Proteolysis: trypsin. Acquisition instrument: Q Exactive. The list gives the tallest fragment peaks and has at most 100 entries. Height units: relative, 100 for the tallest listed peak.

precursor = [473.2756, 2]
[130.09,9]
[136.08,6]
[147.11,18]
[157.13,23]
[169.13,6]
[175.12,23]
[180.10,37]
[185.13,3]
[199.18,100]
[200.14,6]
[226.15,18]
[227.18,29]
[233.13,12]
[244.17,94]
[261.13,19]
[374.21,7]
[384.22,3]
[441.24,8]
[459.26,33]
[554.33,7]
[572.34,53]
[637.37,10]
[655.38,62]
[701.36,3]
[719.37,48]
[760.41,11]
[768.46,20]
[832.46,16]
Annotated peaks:
mz,ion
130.09,y1-NH3
147.11,y1
199.18,a2
226.15,y2-H2O
227.18,b2
233.13,int. LM[+15.9949]-CO
244.17,y2
261.13,int. LM[+15.9949]
374.21,b3
384.22,y4-H2O
441.24,y5-H2O
459.26,y5
554.33,y6-H2O
572.34,y6
655.38,y7-CH4SO
701.36,y7-H2O
719.37,y7
768.46,y8-CH4SO
832.46,y8
Best candidate: ILM[+15.9949]LGGTPK - high, 99%
Molecular formula: C42H76N10O12S; Calculated mass: 944.5365 Da; Precursor error: +0.2 ppm; Cleavages seen: 6 of 8; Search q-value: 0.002; Stretches of unproven order: G5-T7